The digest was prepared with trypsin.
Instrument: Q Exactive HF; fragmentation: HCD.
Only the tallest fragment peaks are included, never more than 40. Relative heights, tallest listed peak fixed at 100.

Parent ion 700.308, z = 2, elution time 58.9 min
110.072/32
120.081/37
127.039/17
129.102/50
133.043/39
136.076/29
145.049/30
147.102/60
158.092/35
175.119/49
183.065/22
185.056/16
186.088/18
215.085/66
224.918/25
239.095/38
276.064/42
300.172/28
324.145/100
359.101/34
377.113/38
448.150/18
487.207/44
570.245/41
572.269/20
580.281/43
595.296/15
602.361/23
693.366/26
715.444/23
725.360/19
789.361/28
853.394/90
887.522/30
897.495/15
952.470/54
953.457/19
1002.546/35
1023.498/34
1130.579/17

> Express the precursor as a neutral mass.
1398.601 Da, from (m/z − 1.00728) × 2.

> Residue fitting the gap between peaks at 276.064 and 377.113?
The step is 101.049; threonine (T) has residue mass 101.048 and matches it.

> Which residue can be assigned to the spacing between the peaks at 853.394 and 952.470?
The interval measures 99.076 and matches valine (V), residue mass 99.068.

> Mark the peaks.
y1 175.119, y6 580.281, y7 693.366, y8 853.394, y9 952.470, y10 1023.498, b2 276.064, b3 377.113, b4 448.150, y1-NH3 158.092, b3-H2O 359.101, a1 133.043, imm F 120.081

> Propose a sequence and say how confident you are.
C(cam)DTAVC(cam)ISGGGFR
Posterior probability: 0.99

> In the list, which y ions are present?
y1, y6, y7, y8, y9 and y10.

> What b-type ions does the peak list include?
b2, b3 and b4.

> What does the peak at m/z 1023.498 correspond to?
m/z 1023.498 is identified as y10, representing the last 10 residues (AVCISGGGFR), charge 1+.